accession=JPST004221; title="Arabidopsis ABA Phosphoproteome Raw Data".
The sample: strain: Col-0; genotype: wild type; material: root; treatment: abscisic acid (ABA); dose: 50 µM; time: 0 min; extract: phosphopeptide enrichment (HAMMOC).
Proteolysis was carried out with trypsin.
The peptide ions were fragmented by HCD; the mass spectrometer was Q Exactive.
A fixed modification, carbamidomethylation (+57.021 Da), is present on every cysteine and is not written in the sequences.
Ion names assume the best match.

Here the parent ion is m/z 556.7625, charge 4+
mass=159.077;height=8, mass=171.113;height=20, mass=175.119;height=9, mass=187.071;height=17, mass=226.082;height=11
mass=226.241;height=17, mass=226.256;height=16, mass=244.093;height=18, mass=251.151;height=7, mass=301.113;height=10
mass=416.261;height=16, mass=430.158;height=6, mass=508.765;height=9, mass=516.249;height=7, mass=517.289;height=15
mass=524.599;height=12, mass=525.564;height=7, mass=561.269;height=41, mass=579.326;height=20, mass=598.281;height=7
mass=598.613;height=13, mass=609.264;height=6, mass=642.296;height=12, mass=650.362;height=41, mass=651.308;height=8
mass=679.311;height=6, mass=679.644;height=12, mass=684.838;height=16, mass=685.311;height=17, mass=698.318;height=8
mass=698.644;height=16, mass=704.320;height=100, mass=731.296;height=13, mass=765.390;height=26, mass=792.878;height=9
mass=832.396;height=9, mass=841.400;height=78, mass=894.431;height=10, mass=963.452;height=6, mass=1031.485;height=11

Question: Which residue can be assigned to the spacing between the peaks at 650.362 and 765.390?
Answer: Spacing 115.028 -> asparagine (N) with deamidation, residue mass 115.027.

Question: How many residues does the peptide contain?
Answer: It contains 20 residues.

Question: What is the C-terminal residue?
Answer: Residue: arginine (R).

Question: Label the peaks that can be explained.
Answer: 175.119 (y1 +R), 416.261 (y4 +GLA), 579.326 (y5 +Y), 650.362 (y6 +A), 765.390 (y7 +N[Deamidated]), 894.431 (y8 +E), 1031.485 (y9 +H), 516.249 (y9++), 684.838 (y12++ +HSI), 792.878 (y14++ +SE), 841.400 (y15++ +P), 561.269 (y15+++), 642.296 (y17+++ +NE), 685.311 (y18+++ +E), 704.320 (y19+++ +G), 171.113 (b2 +IG), 525.564 (b14+++), 832.396 (y15-H2O++), 159.077 (GE-CO internal), 187.071 (GE internal), 226.082 (EN-H2O internal), 244.093 (EN internal), 251.151 (IH internal), 301.113 (GEN internal), 430.158 (GENE internal), 651.308 (PSEHSI internal)

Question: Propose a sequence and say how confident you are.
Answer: IGENEPSEHSIHEN[Deamidated]AYGLAR
Estimated confidence: secure, 99%

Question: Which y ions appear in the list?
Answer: y1, y4, y5, y6, y7, y8, y9, y12, y14, y15, y17, y18 and y19.

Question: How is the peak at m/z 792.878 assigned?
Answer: m/z: 792.878 | Ion: y14++ | Description: the last 14 residues (SEHSIHENAYGLAR), charge 2+

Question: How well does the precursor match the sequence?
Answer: Error in ppm: +0.7 (calculated m/z 556.7621).